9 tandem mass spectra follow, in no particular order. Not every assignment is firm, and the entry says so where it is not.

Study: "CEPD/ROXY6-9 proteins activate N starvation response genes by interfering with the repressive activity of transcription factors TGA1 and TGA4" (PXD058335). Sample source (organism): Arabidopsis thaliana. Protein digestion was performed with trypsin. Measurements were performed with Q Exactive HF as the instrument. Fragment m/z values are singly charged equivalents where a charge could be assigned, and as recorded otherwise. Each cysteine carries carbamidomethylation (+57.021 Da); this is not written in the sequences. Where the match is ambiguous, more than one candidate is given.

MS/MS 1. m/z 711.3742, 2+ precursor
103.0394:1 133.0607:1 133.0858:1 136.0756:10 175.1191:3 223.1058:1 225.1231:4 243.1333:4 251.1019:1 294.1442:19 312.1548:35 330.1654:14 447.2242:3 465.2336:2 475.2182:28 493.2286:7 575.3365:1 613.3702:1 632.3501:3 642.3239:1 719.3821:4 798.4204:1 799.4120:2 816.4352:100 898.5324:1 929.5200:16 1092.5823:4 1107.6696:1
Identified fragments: y1 175.1191, y6 632.3501, y7 719.3821, y8 816.4352, y9 929.5200, y10 1092.5823, b2 243.1333, b3 330.1654, b4 493.2286, y8-H2O 798.4204, y8-NH3 799.4120, b2-H2O 225.1231, b3-H2O 312.1548, b4-H2O 475.2182, a4 465.2336, SY-CO internal 223.1058, SY internal 251.1019, Y immonium 136.0756
Likeliest peptide: [Formyl]-ITSYLPSGGPFVR [0.90]
PTMs: formylation on the N-terminus | Error: -0.9 ppm | Backbone bonds with an ion: 7 of 12 | Measured neutral mass: 1420.734 Da

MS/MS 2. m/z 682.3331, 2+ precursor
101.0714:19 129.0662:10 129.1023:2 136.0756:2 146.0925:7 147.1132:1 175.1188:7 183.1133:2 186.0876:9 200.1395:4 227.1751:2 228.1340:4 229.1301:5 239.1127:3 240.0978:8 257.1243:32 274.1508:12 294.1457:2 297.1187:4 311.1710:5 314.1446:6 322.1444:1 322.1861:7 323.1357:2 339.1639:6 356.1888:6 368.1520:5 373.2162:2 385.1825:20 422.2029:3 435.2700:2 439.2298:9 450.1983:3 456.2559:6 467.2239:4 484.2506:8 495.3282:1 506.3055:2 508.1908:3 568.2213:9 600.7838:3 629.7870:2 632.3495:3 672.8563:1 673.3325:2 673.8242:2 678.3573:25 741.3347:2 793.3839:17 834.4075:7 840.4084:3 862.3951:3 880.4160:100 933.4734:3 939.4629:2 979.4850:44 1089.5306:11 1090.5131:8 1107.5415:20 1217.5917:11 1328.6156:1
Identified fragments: y1 175.1188, y2 322.1861, y3 435.2700, y4 506.3055, y6 678.3573, y7 793.3839, y8 880.4160, y9 979.4850, y10 1107.5415, b2 129.0662, b3 257.1243, b4 385.1825, b5 484.2506, y10-H2O 1089.5306, y10-NH3 1090.5131, y11-H2O 1217.5917, b3-H2O 239.1127, b3-NH3 240.0978, b4-NH3 368.1520, b5-NH3 467.2239, a2 101.0714, a3 229.1301, a5 456.2559, parent-H2O(2+) 673.3325, parent-NH3(2+) 673.8242, GQ internal 186.0876, QV-CO internal 200.1395, QV internal 228.1340, GQQ internal 314.1446
Likeliest peptide: AGQQVSDGS[Formyl]ALFR [0.90]
PTMs: formylation on S9 | Error: -0.8 ppm | Backbone bonds with an ion: 10 of 12 | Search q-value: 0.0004 | Measured neutral mass: 1362.652 Da

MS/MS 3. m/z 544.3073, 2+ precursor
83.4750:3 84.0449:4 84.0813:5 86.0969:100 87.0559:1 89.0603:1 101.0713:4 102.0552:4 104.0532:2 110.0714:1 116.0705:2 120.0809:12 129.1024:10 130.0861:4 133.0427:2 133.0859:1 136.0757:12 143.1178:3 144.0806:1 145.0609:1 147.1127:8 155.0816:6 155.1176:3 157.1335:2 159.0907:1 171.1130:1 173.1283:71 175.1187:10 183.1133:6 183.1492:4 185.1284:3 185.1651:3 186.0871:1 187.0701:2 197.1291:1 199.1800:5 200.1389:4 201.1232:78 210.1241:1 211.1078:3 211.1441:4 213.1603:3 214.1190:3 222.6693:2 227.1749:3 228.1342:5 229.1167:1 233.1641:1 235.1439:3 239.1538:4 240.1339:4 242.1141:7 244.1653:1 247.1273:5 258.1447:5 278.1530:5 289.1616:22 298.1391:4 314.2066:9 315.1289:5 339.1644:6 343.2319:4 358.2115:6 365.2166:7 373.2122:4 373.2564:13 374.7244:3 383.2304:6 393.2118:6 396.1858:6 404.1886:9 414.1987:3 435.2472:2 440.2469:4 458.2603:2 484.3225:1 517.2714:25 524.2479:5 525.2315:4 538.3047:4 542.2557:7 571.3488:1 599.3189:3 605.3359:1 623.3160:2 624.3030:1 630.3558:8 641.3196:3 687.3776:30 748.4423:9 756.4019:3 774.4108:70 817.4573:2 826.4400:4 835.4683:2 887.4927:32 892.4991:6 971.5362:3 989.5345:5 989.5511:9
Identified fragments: y1 175.1187, y3 289.1616, y4 404.1886, y5 517.2714, y6 630.3558, y7 687.3776, y8 774.4108, y9 887.4927, b2 201.1232, b3 314.2066, b5 458.2603, b6 571.3488, y8-H2O 756.4019, y9-H2O(2+) 435.2472, b2-H2O 183.1133, b4-H2O 383.2304, b5-H2O 440.2469, a2 173.1283, GI-CO internal 143.1178, SG internal 145.0609, GI internal 171.1130, LL-CO internal 199.1800, LL internal 227.1749, ID internal 229.1167, LSG-H2O internal 240.1339, LSG internal 258.1447, L/I immonium 86.0969
Likeliest peptide: SLLSGIIDGGR [0.99]
PTMs: none | Error: -3.0 ppm | Backbone bonds with an ion: 8 of 10 | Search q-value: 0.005 | Measured neutral mass: 1086.600 Da

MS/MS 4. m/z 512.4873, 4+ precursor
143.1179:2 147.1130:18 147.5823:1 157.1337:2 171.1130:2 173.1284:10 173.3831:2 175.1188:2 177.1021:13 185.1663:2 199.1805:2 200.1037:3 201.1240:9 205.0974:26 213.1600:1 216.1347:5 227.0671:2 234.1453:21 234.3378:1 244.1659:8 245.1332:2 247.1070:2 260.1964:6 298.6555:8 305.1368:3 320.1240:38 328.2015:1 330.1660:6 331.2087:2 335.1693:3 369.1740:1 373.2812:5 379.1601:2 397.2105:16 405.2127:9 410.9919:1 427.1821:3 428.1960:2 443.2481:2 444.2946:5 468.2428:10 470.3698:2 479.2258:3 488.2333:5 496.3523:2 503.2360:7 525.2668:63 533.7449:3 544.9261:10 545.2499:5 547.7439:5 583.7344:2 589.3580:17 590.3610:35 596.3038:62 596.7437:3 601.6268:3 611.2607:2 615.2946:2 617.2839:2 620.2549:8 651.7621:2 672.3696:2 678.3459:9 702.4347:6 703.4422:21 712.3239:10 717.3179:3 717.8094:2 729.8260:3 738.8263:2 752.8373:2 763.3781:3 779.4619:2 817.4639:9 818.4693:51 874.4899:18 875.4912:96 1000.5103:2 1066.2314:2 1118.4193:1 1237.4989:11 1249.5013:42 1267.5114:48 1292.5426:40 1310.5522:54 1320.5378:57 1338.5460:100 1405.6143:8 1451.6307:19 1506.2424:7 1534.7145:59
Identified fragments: y1 147.1130, y2 234.1453, y3 397.2105, y4 468.2428, y5 525.2668, y6 596.3038, y6(2+) 298.6555, b13 1267.5114, b14 1338.5460, b15 1451.6307, y2-H2O 216.1347, y15-H2O(2+) 729.8260, b2-H2O 227.0671, b13-H2O 1249.5013, b14-H2O 1320.5378, a14 1310.5522, AGA internal 200.1037, GAYS internal 379.1601
Likeliest peptide: EDGIGVENLTGSGAIAGAYSK plus a calcium ion in place of two protons (+37.947 Da), site not determined [0.40]
Measured neutral mass: 2045.920 Da

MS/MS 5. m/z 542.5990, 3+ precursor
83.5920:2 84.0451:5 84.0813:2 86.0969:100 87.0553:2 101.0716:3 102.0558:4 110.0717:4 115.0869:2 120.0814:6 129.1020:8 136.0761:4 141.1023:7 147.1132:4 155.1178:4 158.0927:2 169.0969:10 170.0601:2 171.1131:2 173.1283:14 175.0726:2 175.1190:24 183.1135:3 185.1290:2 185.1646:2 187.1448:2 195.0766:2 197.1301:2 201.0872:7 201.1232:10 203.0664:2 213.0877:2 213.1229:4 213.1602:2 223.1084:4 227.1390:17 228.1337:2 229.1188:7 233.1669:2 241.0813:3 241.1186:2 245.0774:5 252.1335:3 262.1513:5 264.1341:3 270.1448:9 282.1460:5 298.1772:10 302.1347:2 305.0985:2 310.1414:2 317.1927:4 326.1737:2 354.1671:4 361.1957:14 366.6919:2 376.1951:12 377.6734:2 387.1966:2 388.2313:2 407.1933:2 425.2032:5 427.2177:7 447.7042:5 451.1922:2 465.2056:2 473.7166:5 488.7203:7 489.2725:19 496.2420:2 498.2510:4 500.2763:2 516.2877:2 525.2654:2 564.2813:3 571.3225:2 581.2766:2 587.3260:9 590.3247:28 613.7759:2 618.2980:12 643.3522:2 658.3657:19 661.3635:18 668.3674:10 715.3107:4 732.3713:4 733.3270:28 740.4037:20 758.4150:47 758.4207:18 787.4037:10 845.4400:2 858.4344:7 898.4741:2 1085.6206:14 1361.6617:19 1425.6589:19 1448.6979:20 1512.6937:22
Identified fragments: no ion series assigned
Likeliest peptide: no reliable match
Measured neutral mass: 1624.775 Da

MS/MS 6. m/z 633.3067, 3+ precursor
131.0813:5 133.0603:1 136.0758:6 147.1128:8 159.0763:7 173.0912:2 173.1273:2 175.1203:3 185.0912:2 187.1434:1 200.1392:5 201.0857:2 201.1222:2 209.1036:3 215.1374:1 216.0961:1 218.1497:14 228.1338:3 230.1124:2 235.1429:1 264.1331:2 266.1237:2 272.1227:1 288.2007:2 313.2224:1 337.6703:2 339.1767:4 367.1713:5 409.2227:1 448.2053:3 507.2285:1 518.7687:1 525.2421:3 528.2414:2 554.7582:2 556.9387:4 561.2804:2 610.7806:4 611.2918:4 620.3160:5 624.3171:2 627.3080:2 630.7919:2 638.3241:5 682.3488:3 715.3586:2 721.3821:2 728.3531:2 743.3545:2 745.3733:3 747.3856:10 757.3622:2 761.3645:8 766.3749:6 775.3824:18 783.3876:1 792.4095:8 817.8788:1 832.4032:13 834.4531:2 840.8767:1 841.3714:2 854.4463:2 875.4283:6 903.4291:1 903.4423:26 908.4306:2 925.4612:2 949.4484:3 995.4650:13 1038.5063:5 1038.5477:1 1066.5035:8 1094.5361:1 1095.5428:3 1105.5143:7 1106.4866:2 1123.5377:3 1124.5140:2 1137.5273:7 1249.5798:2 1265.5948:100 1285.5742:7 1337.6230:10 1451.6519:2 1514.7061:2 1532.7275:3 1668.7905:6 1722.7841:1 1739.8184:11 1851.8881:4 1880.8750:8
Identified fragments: y1 147.1128, y2 218.1497, y4 448.2053, y5 561.2804, y7 761.3645, y8 832.4032, y9 995.4650, y10 1123.5377, y11(2+) 630.7919, y14(2+) 766.3749, y15 1668.7905, y15(3+) 556.9387, y16 1739.8184, b2 159.0763, b3 230.1124, b4 367.1713, b6 525.2421, b7 638.3241, b8 775.3824, b9 903.4423, b10 1066.5035, b11 1137.5273, b13 1337.6230, b16(2+) 840.8767, y2-H2O 200.1392, y2-NH3 201.1222, y4-NH3(2+) 216.0961, y7-H2O 743.3545, y10-H2O 1105.5143, y10-NH3 1106.4866, y14-NH3 1514.7061, y16-NH3 1722.7841, b6-H2O 507.2285, b7-H2O 620.3160, b8-H2O 757.3622, a2 131.0813, a4 339.1767, a8 747.3856, a10 1038.5063, parent-H2O(3+) 627.3080, parent(2+) 949.4484, AE-CO internal 173.0912, AE internal 201.0857, AH internal 209.1036, HQ internal 266.1237, AEA internal 272.1227, Y immonium 136.0758, b16(2+)+i 841.3714
Likeliest peptide: SAAHASLHQYAEALS[Formyl]DAK [0.90]
PTMs: formylation on S15 | Error: +0.9 ppm | Backbone bonds with an ion: 13 of 17 | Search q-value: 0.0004 | Measured neutral mass: 1896.898 Da

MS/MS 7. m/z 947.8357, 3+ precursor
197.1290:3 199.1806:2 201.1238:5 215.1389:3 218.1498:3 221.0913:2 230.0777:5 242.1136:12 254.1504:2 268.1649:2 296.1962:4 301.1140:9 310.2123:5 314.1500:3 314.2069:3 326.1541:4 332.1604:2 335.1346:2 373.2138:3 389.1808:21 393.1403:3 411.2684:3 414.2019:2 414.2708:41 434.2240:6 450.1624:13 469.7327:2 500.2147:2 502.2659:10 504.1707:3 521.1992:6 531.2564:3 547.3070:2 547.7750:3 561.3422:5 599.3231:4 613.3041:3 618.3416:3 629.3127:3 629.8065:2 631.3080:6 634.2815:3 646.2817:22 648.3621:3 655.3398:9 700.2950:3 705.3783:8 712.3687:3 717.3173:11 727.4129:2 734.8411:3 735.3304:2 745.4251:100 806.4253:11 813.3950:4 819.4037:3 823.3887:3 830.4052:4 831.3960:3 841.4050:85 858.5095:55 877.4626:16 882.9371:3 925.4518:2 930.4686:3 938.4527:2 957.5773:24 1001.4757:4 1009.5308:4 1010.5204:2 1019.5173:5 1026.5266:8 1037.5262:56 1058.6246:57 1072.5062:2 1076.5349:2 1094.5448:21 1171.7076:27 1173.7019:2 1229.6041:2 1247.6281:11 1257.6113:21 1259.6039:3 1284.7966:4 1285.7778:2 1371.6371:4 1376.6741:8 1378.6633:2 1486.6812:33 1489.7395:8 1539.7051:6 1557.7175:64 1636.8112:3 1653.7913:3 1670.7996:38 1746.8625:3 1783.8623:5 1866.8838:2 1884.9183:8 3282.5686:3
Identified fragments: y4 414.2708, y5 561.3422, y7 745.4251, y7(2+) 373.2138, y8 858.5095, y9 957.5773, y10 1058.6246, y11 1171.7076, y12 1284.7966, b3 411.2684, b5 655.3398, b6 712.3687, b7 841.4050, b8 938.4527, b8(2+) 469.7327, b9 1037.5262, b10 1094.5448, b10(2+) 547.7750, b11 1257.6113, b11(2+) 629.3127, b13 1486.6812, b14 1557.7175, b15 1670.7996, b17 1884.9183, y7-H2O 727.4129, b7-H2O 823.3887, b9-H2O 1019.5173, b10-H2O 1076.5349, b13-H2O(2+) 734.8411, b13-NH3(2+) 735.3304, b14-H2O 1539.7051, b15-NH3 1653.7913, a9 1009.5308, PV internal 197.1290, TV internal 201.1238, IT internal 215.1389, GY internal 221.0913, ND internal 230.0777, PVG internal 254.1504, PGI internal 268.1649, ITV-H2O internal 296.1962, NDA internal 301.1140, VLP internal 310.2123, PSF-H2O internal 314.1500, ITV internal 314.2069, PSF internal 332.1604, GYN internal 335.1346, SFPG internal 389.1808, YND internal 393.1403, GYND internal 450.1624, PVGYN internal 531.2564, PSFPGI internal 599.3231, PVGYND internal 646.2817
Likeliest peptide: [Formyl]-ILREDGEPVGYNDALITVLPSFPGIK [0.75]
Measured neutral mass: 2840.485 Da

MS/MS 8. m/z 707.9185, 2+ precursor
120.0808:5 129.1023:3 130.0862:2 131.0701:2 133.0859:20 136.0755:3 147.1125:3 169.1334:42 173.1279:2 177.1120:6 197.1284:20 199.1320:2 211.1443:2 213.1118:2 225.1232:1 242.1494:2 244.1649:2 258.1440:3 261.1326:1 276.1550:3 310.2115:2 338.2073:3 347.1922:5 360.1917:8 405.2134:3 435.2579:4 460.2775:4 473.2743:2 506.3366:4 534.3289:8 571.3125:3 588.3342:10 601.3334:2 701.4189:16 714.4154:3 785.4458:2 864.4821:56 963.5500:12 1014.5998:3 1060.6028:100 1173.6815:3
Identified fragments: y1 147.1125, y2 276.1550, y3 347.1922, y4 460.2775, y5 588.3342, y6 701.4189, y7 864.4821, y8 963.5500, y9 1060.6028, y10 1173.6815, b2 242.1494, b6 714.4154, y1-H2O 129.1023, y1-NH3 130.0862, y2-H2O 258.1440, y5-NH3 571.3125, y8-H2O(2+) 473.2743, b2-NH3 225.1232, b3-NH3 338.2073, b4-NH3 435.2579, b5-NH3 534.3289, PV-CO internal 169.1334, PV internal 197.1284, LP internal 211.1443, LPV internal 310.2115, PVY internal 360.1917, YIQ internal 405.2134, PVYIQ internal 601.3334, Y immonium 136.0755
Likeliest peptide: QLLPVYIQIAT[Formyl]K [0.90]
PTMs: formylation on T11 | Error: -0.5 ppm | Backbone bonds with an ion: 10 of 11 | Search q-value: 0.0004 | Measured neutral mass: 1413.822 Da

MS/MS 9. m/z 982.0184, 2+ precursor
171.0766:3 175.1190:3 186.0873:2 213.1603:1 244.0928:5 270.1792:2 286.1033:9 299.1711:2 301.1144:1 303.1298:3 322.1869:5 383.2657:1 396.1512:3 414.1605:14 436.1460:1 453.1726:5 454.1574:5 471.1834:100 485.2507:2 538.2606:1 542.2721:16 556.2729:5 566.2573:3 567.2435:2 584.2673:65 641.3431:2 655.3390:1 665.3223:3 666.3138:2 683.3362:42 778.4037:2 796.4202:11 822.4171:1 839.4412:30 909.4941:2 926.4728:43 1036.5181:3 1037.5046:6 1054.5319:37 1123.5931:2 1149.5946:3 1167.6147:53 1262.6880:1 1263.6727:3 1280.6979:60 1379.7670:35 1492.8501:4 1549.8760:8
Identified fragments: y1 175.1190, y2 322.1869, y3 485.2507, y4 542.2721, y5 641.3431, y7 839.4412, y8 926.4728, y9 1054.5319, y10 1167.6147, y11 1280.6979, y12 1379.7670, y13 1492.8501, y14 1549.8760, b2 171.0766, b3 286.1033, b4 414.1605, b5 471.1834, b6 584.2673, b7 683.3362, b8 796.4202, y7-NH3 822.4171, y9-H2O 1036.5181, y9-NH3 1037.5046, y10-H2O 1149.5946, y11-H2O 1262.6880, y11-NH3 1263.6727, b4-H2O 396.1512, b5-H2O 453.1726, b5-NH3 454.1574, b6-H2O 566.2573, b6-NH3 567.2435, b7-H2O 665.3223, b7-NH3 666.3138, b8-H2O 778.4037, a6 556.2729, a7 655.3390, QG internal 186.0873, LV internal 213.1603, DQ internal 244.0928, GLV internal 270.1792, QGL internal 299.1711, DQG internal 301.1144, GLVI internal 383.2657
Likeliest peptide: [Formyl]-AADQGLVILQSPTVGYFR [0.50]
Measured neutral mass: 1962.022 Da